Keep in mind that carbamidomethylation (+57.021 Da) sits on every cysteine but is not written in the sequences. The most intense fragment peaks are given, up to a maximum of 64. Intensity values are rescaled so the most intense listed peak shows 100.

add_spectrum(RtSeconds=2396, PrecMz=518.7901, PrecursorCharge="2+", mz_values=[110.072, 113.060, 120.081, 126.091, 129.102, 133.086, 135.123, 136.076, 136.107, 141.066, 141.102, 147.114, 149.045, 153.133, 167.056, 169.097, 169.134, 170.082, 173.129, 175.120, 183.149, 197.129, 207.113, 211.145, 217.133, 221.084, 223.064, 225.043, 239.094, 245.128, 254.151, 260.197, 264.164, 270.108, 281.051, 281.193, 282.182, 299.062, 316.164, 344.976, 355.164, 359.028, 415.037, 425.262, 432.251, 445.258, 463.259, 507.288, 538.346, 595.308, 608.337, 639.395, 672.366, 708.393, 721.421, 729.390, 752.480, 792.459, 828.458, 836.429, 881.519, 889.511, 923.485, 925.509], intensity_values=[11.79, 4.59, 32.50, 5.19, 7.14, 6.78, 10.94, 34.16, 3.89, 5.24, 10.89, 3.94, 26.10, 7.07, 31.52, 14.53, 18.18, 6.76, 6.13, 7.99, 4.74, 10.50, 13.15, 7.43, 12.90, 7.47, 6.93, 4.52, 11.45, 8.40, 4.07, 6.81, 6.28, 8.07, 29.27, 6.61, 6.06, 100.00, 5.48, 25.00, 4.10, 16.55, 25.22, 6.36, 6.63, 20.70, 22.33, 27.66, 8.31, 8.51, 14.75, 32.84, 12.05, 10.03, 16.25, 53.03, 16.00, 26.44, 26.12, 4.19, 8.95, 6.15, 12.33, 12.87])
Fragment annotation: 153.133 y1; 281.193 y2; 507.288 y4; 254.151 y4 2+; 608.337 y5; 721.421 y6; 792.459 y7; 889.511 y8; 445.258 y8 2+; 245.128 b2; 316.164 b3; 135.123 y1-H2O; 136.107 y1-NH3; 264.164 y2-NH3; 217.133 a2; 282.182 int. PAL; 355.164 int. PEQ; 120.081 Imm-F
Suggested sequence: FPALTPEQK[Label:13C(6)]
Estimated confidence: confident, 99%
Modifications: a heavy SILAC label on K9; Molecular formula: C42[13C]6H75N11O14; Calculated monoisotopic mass: 1035.5696 Da; Explained intensity: 23%; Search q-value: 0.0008; Organism: Mus musculus; Order not shown by the fragments: P6-E7

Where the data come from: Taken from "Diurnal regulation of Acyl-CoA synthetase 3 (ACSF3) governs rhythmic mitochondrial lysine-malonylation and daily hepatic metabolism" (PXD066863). The sample was prepared from Mus musculus. Conditions of this sample: material: liver; genotype: Acsf3 knockdown (sh-Acsf3); time: 21 hour; extract: anti-malonyl-lysine antibody enrichment; spike-in: heavy SILAC liver reference mix. The proteins had been digested by trypsin. The fragmentation method was HCD, and the measurements were made on Orbitrap Exploris 480.